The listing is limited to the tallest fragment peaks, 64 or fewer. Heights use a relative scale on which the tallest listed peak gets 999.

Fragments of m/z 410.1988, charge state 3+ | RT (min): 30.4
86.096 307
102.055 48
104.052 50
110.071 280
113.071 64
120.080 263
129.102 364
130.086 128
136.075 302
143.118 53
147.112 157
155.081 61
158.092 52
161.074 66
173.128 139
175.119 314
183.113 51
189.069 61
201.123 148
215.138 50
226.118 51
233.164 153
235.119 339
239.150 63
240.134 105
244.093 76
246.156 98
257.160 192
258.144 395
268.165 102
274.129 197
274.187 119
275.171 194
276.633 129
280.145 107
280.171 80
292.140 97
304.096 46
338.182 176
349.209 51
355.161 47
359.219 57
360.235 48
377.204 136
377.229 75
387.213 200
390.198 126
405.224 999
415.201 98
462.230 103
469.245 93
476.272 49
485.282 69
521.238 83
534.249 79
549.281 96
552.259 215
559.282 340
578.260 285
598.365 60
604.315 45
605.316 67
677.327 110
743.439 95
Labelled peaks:
| m/z | ion |
|---|---|
| 147.112 | y1 |
| 275.171 | y2 |
| 390.198 | y3 |
| 521.238 | y4 |
| 578.260 | y5 |
| 677.327 | y6 |
| 235.119 | b2 |
| 292.140 | b3 |
| 405.224 | b4 |
| 552.259 | b5 |
| 276.633 | b5(2+) |
| 129.102 | y1-H2O |
| 130.086 | y1-NH3 |
| 257.160 | y2-H2O |
| 258.144 | y2-NH3 |
| 274.129 | b3-H2O |
| 387.213 | b4-H2O |
| 534.249 | b5-H2O |
| 377.229 | a4 |
| 155.081 | PG internal |
| 161.074 | GM-CO internal |
| 189.069 | GM internal |
| 244.093 | DQ internal |
| 268.165 | PGI internal |
| 304.096 | GMD internal |
| 415.201 | PGIM[Oxidation] internal |
| 86.096 | immonium L/I |
| 104.052 | immonium M |
| 110.071 | immonium H |
Possible peptides:
* HPGIM[Oxidation]VGMDQK	99%
Formula: C51H85N15O16S2
Bond coverage: 9 of 10
Precursor neutral mass: 1227.575 Da
Residues whose order the peaks leave open: H1-P2

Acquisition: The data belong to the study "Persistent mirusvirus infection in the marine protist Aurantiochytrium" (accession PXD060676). Experimental condition: organism: Aurantiochytrium limacinum; strain: ATCC MYA-1381. Proteins were cut into peptides with trypsin. The instrument in this experiment was Orbitrap Fusion Lumos; ions were fragmented by HCD.